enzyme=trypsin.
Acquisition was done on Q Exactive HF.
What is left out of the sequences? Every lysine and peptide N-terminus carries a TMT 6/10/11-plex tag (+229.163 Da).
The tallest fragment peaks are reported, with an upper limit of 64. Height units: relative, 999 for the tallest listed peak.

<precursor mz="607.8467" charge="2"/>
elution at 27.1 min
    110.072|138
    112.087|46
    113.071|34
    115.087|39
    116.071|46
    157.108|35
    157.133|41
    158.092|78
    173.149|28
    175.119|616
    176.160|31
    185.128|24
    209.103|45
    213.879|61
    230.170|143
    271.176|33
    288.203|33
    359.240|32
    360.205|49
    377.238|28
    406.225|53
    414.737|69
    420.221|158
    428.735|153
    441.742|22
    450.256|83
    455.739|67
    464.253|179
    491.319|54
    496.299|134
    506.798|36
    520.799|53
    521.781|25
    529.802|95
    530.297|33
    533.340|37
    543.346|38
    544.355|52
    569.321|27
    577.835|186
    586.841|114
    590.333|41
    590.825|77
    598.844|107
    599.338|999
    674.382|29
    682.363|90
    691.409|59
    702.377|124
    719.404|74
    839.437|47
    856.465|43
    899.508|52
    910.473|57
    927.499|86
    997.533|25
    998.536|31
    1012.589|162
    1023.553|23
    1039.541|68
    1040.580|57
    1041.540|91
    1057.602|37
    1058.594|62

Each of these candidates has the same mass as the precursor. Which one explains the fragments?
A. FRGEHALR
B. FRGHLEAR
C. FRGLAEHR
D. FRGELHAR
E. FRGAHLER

A
In terms of matched b and y ions, the counts are 15 for A, 6 for B, 6 for C, 9 for D and 6 for E.

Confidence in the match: 0.99
Interpreted peaks:
m/z 110.072: imm. H
m/z 112.087: imm. R-NH3
m/z 157.108: y1-H2O
m/z 157.133: internal AL-CO
m/z 158.092: y1-NH3
m/z 175.119: y1
m/z 185.128: internal AL
m/z 209.103: internal HA
m/z 230.170: cleaved tag
m/z 271.176: y2-NH3
m/z 288.203: y2
m/z 359.240: y3
m/z 360.205: b4++
m/z 377.238: b1
m/z 420.221: b5-NH3++
m/z 428.735: b5++
m/z 455.739: b6-NH3++
m/z 464.253: b6++
m/z 496.299: y4
m/z 520.799: b7++
m/z 533.340: b2
m/z 598.844: prec-H2O++
m/z 599.338: prec-NH3++
m/z 682.363: y6
m/z 691.409: a4
m/z 702.377: b4-NH3
m/z 719.404: b4
m/z 839.437: b5-NH3
m/z 856.465: b5
m/z 899.508: a6
m/z 910.473: b6-NH3
m/z 927.499: b6
m/z 1012.589: a7
m/z 1023.553: b7-NH3
m/z 1040.580: b7